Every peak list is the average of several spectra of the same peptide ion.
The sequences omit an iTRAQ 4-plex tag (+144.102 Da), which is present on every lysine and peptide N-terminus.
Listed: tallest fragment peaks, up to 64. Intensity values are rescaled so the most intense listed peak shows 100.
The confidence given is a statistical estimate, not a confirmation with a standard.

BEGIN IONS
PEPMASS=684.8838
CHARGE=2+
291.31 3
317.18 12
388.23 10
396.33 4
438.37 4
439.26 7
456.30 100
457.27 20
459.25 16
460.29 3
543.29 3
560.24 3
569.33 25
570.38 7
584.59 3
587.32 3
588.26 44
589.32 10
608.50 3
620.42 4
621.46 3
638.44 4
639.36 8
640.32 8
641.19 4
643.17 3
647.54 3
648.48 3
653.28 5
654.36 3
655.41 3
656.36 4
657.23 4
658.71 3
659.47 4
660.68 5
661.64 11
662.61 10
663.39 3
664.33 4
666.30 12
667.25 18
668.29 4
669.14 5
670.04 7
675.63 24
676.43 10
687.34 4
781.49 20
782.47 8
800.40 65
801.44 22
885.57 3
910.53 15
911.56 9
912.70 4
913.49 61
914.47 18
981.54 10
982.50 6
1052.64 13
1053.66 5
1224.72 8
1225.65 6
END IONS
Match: GDAAEVLLPPSR, probability 99%
Modified residues: only the fixed ones
Monoisotopic mass: 1367.7531 Da
Intensity explained: 73%
Bonds covered: 7 of 11
Taxon: Arabidopsis thaliana
Matched peaks:
mz,ion
317.18,b2
388.23,b3
439.26,y4-NH3
456.30,y4
457.27,y4 isotope
459.25,b4
460.29,b4 isotope
560.24,a5
569.33,y5
588.26,b5
589.32,b5 isotope
664.33,y6-H2O
675.63,parent-H2O 2+
687.34,b6
781.49,y7
782.47,y7 isotope
800.40,b7
801.44,b7 isotope
910.53,y8
911.56,y8 isotope
913.49,b8
914.47,b8 isotope
981.54,y9
982.50,y9 isotope
1052.64,y10
1053.66,y10 isotope

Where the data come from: Origin (species): Arabidopsis thaliana. Fragmentation type: CID. Fragment tolerance: 0.5 m/z.